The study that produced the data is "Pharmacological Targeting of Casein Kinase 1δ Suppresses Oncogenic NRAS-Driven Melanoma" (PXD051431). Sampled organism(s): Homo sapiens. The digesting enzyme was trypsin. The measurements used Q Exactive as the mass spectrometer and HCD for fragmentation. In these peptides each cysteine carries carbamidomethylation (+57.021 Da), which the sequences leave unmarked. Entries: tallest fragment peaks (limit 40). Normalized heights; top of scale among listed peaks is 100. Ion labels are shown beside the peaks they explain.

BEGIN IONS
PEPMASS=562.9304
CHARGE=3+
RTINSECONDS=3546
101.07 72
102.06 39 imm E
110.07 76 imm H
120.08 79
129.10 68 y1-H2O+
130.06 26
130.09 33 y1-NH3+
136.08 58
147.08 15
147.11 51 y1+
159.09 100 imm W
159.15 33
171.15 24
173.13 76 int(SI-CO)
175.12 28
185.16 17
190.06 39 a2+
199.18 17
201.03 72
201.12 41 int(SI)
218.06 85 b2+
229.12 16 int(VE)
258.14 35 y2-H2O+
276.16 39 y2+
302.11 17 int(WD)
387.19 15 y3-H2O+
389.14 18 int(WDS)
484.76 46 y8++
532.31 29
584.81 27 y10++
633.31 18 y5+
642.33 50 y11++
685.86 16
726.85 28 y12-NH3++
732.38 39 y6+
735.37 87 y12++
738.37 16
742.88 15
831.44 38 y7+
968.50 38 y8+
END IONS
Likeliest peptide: GCWDSIHVVEVQ(+0.98)EK
Conf.: very likely
Mods: deamidation on Q12
Theoretical neutral mass: 1685.7719 Da
Matched intensity: 68%
Bond coverage: 9 of 13
From protein: F-actin-capping protein subunit beta (CAPZB, P47756)
Neutral mass: 1685.769 Da
Residues the ladder does not order: G1-C2, S5-I6, E10-Q12